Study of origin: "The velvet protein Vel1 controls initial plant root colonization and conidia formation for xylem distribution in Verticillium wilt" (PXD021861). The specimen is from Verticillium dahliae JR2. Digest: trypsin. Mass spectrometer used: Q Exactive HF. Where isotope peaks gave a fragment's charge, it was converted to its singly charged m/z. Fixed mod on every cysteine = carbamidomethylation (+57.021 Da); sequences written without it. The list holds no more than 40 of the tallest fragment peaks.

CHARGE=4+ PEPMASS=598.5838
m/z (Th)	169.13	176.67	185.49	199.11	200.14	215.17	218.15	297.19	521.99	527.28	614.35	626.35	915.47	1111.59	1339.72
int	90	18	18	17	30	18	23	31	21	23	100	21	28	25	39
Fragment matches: 614.35 y6 | 297.19 int. AKP | 200.14 y2-H2O | 915.47 y9 | 1111.59 y11 | 218.15 y2 | 527.28 b5
Proposed sequence: TAKPEPAKTEVKPVEATPVAEAK
Certainty: 0.60
Other possibilities: -
Precursor neutral mass: 2390.306 Da